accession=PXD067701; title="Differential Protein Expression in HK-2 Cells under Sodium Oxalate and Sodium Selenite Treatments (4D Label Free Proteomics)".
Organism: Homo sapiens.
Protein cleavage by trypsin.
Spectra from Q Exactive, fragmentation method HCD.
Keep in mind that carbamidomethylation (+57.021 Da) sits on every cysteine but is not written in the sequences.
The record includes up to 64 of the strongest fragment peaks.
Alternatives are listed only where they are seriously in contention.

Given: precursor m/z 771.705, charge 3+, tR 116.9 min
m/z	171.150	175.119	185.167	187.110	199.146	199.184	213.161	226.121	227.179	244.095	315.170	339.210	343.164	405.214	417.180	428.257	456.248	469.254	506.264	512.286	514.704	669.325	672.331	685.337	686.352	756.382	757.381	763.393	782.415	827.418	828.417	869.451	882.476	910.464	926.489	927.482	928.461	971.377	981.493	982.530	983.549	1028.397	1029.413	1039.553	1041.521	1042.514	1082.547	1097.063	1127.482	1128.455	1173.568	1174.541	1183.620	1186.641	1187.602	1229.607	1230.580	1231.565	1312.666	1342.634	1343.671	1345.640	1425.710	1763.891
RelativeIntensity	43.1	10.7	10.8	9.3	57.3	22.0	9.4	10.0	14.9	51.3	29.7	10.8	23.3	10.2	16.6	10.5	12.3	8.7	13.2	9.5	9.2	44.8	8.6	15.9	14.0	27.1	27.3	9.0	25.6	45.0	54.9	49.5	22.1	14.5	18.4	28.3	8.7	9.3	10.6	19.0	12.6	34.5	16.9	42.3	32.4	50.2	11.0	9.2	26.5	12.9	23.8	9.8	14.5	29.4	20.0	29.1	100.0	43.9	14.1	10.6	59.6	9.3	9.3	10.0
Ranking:
1. NPDPNCCLGVFGLSLYTTER (0.99)
PTMs: only the fixed ones
Molecular formula: C99H153N27O33S2
Explained intensity: 25%
Bonds covered: 11 of 19
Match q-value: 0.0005
Protein: Transformer-2 protein homolog beta (TRA2B, P62995)
Location: 113-132
Termini: one end was not made by the enzyme
Order taken from the database: N1-L8, T18-E19
Annotated peaks: 175.12: y1 | 405.21: y3 | 506.26: y4 | 669.33: y5 | 782.42: y6 | 869.45: y7 | 971.38: b8 | 982.53: y8 | 1028.40: b9 | 1039.55: y9 | 1042.51: y18-H2O²⁺ | 1127.48: b10 | 1186.64: y10